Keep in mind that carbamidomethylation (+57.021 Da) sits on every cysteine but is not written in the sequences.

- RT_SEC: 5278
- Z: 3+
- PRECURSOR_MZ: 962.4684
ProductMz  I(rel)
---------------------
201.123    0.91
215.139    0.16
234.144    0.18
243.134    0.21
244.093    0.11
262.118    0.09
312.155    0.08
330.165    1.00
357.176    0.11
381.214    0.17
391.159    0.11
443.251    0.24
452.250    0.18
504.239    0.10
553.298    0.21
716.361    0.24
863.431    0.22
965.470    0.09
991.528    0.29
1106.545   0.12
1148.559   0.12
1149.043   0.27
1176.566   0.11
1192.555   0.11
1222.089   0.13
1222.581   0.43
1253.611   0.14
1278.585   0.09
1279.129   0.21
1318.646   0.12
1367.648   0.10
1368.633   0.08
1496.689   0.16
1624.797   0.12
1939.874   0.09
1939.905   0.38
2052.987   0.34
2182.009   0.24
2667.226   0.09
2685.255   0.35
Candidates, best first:
1) SLELFNEIAEDKENFDKFYTAFSK, probability 0.99
Mods: none
Protein: Histidine kinase/HSP90-like ATPase domain-containing protein (SMACR_04445, A0A8S8ZWW4)
Protein's organism: Sordaria macrospora
What each peak is: 234.144 y2 | 381.214 y3 | 452.250 y4 | 553.298 y5 | 716.361 y6 | 863.431 y7 | 991.528 y8 | 1106.545 y9 | 1253.611 y10 | 1367.648 y11 | 1496.689 y12 | 1624.797 y13 | 1939.905 y16 | 2052.987 y17 | 2182.009 y18 | 1148.559 y19++ | 1222.089 y20++ | 2685.255 y22 | 201.123 b2 | 330.165 b3 | 443.251 b4 | 2667.226 y22-H2O | 312.155 b3-H2O | 215.139 int(LE-CO) | 243.134 int(LE) | 244.093 int(NE) | 262.118 int(FN) | 357.176 int(NEI) | 391.159 int(FNE)

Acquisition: Species sampled: Sordaria macrospora. The peptides result from digestion with trypsin.